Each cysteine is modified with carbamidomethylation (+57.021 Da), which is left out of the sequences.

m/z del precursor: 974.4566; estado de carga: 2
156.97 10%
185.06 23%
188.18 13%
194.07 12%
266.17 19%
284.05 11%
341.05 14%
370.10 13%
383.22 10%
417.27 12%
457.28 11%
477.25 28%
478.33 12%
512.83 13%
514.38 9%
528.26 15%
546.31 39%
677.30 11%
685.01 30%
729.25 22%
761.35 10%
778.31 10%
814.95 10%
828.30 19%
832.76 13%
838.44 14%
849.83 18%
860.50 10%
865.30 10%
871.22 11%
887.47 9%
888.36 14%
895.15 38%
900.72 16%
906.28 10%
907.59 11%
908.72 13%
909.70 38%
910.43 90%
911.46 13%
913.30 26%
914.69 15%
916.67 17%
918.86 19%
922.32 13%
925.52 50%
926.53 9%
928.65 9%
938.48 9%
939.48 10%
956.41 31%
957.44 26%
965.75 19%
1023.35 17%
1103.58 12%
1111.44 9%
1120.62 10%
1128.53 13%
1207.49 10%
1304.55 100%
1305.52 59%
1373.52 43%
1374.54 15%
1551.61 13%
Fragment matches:
- 370.10: y3 +SQK[Label:13C(6)15N(2)]
- 457.28: y4 +S
- 514.38: y5 +G
- 677.30: y6 +Y
- 778.31: y7 +T
- 865.30: y8 +S
- 922.32: y9 +G
- 1023.35: y10 +T
- 1207.49: y12 +PS
- 1304.55: y13 +P
- 185.06: b2 +SP
- 284.05: b3 +V
- 341.05: b4 +G
- 477.25: b5 +K[Label:13C(6)15N(2)]
- 838.44: b8 +S[Phospho]PP
- 761.35: y7-NH3
- 1373.52: y14-H3PO4
- 546.31: b6-H3PO4
- 156.97: a2
- 266.17: b3-H2O or y2-NH3
- 925.52: prec-H3PO4++
- 478.33: b5 isotope
- 1305.52: y13 isotope
- 1374.54: y14-H3PO4 isotope
Top candidate: SPVGK[Label:13C(6)15N(2)]S[Phospho]PPSTGSTYGSSQK[Label:13C(6)15N(2)]
Assignment confidence: 0.99
Molecular formula: C66[13C]12H127N18[15N]4O33P
Calculated monoisotopic mass: 1946.8957 Da
Mass error: +1.5 ppm
Share of listed intensity explained: 44%
Bond coverage: 15 of 18
Protein match: Thyroid hormone receptor-associated protein 3 (THRAP3, Q9Y2W1)
Location: 315-333
Precursor neutral mass: 1946.899 Da
Order not fixed by the main ion series: S1-P2, S17-K19

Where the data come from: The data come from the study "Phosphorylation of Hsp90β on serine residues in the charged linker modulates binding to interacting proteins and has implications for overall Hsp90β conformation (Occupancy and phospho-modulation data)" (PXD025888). The sample is from Homo sapiens. Mass spectrometer: Orbitrap Fusion. Expect fragment mass errors of up to 0.5 m/z.